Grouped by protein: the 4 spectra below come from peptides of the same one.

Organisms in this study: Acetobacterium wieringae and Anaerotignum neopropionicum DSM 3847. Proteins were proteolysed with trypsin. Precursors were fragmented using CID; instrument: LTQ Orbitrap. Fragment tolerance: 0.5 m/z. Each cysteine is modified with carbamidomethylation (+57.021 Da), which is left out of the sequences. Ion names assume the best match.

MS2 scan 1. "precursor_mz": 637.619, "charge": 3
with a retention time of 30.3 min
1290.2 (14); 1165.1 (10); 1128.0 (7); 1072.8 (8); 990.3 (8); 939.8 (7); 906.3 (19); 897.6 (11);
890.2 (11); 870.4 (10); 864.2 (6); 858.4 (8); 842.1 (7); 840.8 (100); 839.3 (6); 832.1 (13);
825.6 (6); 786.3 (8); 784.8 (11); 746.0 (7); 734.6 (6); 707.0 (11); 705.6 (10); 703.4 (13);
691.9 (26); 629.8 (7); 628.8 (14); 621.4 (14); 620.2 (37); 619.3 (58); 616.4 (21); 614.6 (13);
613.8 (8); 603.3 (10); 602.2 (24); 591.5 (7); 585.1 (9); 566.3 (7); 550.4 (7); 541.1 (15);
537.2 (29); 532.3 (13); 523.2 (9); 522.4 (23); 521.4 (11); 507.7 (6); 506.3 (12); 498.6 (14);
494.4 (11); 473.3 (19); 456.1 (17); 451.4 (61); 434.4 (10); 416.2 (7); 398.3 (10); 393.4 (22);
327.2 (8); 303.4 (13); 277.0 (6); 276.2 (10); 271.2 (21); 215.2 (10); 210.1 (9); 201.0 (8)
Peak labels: 393.4 [y3], 506.3 [y4], 839.3 [y7], 840.8 [y14^2], 906.3 [y15^2], 537.2 [b9^2], 703.4 [b12^2], 897.6 [y15-H2O^2], 858.4 [a7]
Best candidate: VMYEHPEADFADLAM(+15.99)R (prob. 0.99)

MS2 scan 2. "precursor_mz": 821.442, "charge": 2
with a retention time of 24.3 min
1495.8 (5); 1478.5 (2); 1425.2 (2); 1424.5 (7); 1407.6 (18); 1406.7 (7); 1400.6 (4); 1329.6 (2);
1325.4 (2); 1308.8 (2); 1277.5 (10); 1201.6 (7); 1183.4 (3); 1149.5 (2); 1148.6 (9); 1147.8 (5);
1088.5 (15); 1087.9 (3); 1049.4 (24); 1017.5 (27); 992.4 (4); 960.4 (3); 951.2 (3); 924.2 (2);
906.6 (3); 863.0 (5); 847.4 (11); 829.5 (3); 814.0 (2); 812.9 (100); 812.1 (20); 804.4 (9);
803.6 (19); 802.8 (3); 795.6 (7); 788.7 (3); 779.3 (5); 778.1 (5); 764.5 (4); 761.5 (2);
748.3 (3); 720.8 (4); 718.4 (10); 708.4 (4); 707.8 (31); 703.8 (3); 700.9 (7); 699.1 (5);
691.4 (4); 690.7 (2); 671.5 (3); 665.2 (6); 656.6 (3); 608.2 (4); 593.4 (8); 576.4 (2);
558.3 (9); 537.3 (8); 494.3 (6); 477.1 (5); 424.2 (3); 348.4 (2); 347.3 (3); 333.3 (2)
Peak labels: 333.3 [y3], 558.3 [y5], 718.4 [y6], 847.4 [y7], 1017.5 [y9], 1088.5 [y10], 1201.6 [y11], 1329.6 [y12], 700.9 [y13^2], 795.6 [b8], 829.5 [y7-H2O], 537.3 [b5-NH3], 608.2 [b6-NH3], 906.6 [b9-H2O], 1406.7 [b13-H2O], 1407.6 [b13-NH3], 812.9 [p-H2O^2]
Best candidate: QIAQLAGIECPKDAK (prob. 0.90)

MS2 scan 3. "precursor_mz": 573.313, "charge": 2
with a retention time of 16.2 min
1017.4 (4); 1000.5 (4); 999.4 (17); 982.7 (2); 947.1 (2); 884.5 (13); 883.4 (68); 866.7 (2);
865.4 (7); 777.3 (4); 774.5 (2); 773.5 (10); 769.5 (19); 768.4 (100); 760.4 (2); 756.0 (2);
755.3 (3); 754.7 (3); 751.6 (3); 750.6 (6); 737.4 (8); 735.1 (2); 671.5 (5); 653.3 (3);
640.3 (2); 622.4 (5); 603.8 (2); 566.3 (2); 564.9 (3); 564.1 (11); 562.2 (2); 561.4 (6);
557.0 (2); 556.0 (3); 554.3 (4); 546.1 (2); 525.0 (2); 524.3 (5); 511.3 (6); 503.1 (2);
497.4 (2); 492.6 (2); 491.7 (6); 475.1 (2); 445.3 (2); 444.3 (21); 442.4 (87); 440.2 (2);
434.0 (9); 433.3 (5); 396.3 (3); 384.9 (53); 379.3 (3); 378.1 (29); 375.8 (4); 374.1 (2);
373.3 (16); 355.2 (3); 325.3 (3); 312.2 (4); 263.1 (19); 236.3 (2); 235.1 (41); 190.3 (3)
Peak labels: 373.3 [y3], 444.3 [y4], 671.5 [y6], 768.4 [y7], 384.9 [y7^2], 883.4 [y8], 442.4 [y8^2], 263.1 [b2], 378.1 [b3], 773.5 [b7], 999.4 [b9], 355.2 [y3-H2O], 554.3 [y5-H2O], 653.3 [y6-H2O], 865.4 [y8-H2O], 755.3 [b7-H2O], 235.1 [a2], 564.1 [p-H2O^2], 374.1 [y3 13C], 445.3 [y4 13C], 769.5 [y7 13C], 774.5 [b7 13C], 884.5 [y8 13C], 1000.5 [b9 13C]
Best candidate: YVDPVKAPEK (prob. 0.99)

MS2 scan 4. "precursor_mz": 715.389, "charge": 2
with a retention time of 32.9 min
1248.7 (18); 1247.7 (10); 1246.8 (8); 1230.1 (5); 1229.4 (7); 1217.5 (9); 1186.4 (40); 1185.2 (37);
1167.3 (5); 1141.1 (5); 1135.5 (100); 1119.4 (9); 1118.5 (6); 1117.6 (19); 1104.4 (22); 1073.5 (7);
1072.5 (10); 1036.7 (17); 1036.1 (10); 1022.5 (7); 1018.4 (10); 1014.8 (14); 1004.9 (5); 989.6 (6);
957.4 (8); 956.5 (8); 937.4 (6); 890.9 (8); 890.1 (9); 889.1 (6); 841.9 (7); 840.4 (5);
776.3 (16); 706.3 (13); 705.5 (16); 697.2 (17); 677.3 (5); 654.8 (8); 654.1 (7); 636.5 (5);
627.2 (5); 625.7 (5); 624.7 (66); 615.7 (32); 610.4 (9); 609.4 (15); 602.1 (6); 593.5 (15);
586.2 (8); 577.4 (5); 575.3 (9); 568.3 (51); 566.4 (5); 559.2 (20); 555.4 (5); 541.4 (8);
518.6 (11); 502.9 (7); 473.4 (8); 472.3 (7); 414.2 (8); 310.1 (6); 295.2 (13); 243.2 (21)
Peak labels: 295.2 [y2], 776.3 [y7], 1104.4 [y11], 1217.5 [y12], 609.4 [y12^2], 555.4 [b6], 1036.7 [b11], 1135.5 [b12], 568.3 [b12^2], 1248.7 [b13], 624.7 [b13^2], 1018.4 [b11-H2O], 1117.6 [b12-H2O], 1118.5 [b12-H2O 13C]
Best candidate: LVIDGGVGHTSVLY (prob. 0.99)

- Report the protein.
  Aldehyde-alcohol dehydrogenase (adhE, A0A136WFY6, Anaerotignum neopropionicum).

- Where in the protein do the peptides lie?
  QIAQLAGIECPKDAK (318-332), LVIDGGVGHTSVLY (375-388), YVDPVKAPEK (388-397), VMYEHPEADFADLAMR (574-589).

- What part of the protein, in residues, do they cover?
  The peptides cover 54 of the 880 residues, i.e. 6%.